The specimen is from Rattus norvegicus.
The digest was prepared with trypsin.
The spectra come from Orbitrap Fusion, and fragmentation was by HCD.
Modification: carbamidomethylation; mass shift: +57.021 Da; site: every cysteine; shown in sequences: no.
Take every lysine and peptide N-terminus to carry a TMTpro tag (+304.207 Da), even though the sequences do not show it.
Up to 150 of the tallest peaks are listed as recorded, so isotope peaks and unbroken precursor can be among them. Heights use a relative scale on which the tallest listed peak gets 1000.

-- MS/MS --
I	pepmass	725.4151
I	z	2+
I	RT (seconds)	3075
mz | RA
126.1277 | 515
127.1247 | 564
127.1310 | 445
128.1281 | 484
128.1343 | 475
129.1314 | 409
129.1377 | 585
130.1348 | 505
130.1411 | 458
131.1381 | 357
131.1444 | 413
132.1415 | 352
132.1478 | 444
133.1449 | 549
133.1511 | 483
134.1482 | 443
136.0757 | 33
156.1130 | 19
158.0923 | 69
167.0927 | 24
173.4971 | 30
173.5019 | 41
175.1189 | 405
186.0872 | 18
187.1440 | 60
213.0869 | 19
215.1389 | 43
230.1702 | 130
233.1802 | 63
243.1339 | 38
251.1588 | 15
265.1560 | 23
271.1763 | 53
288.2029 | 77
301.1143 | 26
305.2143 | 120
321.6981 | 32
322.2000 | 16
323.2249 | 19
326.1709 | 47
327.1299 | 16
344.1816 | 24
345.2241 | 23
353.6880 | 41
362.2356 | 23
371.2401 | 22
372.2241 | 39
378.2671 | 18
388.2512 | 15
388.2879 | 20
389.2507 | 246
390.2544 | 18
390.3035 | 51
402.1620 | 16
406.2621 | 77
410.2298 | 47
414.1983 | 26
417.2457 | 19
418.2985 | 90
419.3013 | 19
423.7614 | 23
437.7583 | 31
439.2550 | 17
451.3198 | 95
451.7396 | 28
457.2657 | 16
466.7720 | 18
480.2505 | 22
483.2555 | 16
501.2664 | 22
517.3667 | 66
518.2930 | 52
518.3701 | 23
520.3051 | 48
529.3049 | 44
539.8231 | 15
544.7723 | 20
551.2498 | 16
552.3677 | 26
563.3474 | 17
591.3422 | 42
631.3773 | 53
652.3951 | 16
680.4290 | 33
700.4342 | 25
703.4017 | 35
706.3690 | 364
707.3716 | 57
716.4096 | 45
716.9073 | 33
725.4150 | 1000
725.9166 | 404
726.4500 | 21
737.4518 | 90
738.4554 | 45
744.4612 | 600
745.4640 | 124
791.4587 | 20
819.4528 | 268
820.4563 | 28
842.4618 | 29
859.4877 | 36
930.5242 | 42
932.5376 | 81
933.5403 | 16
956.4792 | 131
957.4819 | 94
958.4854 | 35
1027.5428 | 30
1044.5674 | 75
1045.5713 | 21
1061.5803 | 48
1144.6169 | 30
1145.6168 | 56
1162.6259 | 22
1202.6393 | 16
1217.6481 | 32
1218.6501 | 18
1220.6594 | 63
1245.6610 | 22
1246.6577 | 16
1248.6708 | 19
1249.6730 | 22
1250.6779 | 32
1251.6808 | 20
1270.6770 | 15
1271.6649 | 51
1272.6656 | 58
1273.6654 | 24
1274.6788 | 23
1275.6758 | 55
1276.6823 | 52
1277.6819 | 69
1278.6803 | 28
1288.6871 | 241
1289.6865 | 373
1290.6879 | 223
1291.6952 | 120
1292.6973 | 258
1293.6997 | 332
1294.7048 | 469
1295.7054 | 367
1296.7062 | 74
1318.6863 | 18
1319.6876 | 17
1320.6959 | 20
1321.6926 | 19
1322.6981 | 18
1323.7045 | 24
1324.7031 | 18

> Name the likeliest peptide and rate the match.
1. TNADIIETLR, almost certain, 99%

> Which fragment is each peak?
126.1277 = reporter, 127.1247 = reporter, 127.1310 = reporter, 128.1281 = reporter, 128.1343 = reporter, 129.1314 = reporter, 129.1377 = reporter, 130.1348 = reporter, 130.1411 = reporter, 131.1381 = reporter, 131.1444 = reporter, 132.1415 = reporter, 132.1478 = reporter, 133.1449 = reporter, 133.1511 = reporter, 134.1482 = reporter, 158.0923 = y_1-NH3, 175.1189 = y_1, 186.0872 = internal-NA, 187.1440 = internal-TL-CO, 215.1389 = internal-TL, 243.1339 = internal-IE, 271.1763 = y_2-NH3, 288.2029 = y_2, 301.1143 = internal-NAD, 305.2143 = cleaved tag, 326.1709 = internal-IET-H2O, 344.1816 = internal-IET, 371.2401 = y_3-H2O, 372.2241 = y_3-NH3, 378.2671 = a_1, 389.2507 = y_3, 390.2544 = y_3 iso1, 406.2621 = b_1, 414.1983 = internal-NADI, 457.2657 = internal-IIET, 501.2664 = y_4-NH3, 518.2930 = y_4, 520.3051 = b_2, 563.3474 = a_3, 591.3422 = b_3, 631.3773 = y_5, 706.3690 = b_4, 707.3716 = b_4 iso1, 716.4096 = prec-H2O++, 716.9073 = prec-H2O++ iso1, 725.4150 = prec++, 725.9166 = prec++ iso1, 744.4612 = y_6, 745.4640 = y_6 iso1, 791.4587 = a_5, 819.4528 = b_5, 820.4563 = b_5 iso1, 842.4618 = y_7-NH3, 859.4877 = y_7, 930.5242 = y_8, 932.5376 = b_6, 933.5403 = b_6 iso1, 1027.5428 = y_9-NH3, 1044.5674 = y_9, 1045.5713 = y_9 iso1, 1061.5803 = b_7, 1144.6169 = b_8-H2O, 1162.6259 = b_8

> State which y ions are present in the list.
y1, y2, y3, y4, y5, y6, y7, y8 and y9.